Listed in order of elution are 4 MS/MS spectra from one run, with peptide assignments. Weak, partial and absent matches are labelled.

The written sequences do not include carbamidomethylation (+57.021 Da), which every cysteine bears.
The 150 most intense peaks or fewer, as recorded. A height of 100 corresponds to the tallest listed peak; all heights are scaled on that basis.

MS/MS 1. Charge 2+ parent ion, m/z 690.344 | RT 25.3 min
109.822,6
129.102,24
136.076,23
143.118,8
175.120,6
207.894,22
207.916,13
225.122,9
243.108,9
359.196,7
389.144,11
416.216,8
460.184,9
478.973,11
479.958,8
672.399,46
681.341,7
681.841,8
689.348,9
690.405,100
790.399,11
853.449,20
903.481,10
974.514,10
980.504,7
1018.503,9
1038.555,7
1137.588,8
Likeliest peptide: no confident match

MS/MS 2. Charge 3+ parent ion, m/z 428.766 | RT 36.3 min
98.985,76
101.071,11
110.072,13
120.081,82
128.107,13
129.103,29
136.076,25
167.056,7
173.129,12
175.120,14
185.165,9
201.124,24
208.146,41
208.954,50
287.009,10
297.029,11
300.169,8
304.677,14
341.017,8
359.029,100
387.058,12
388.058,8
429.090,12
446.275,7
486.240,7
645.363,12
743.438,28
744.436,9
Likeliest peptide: not identified

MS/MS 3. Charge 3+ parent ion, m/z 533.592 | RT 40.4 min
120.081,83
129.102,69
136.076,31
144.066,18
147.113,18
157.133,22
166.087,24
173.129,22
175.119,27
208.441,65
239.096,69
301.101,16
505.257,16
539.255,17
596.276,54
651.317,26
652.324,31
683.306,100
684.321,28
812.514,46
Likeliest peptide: no reliable match

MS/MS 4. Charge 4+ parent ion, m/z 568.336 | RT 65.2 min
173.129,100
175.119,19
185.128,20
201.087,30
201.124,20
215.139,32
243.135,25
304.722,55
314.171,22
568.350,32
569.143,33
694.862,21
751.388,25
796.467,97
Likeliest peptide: IAELLENVTLIHKPVSLQPR (0.60); alternatively something unlisted (0.40)
What each peak is: 796.467 y7, 314.171 b3, 185.128 b2, 175.119 y1

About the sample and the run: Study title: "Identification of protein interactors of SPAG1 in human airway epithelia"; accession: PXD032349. Sample species: Homo sapiens. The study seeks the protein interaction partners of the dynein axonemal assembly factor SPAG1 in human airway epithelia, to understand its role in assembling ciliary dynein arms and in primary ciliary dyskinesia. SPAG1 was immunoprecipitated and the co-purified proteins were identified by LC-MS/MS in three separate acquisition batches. Proteins were cut into peptides with trypsin. The mass spectrometer used was Q Exactive HF, with HCD as the fragmentation method.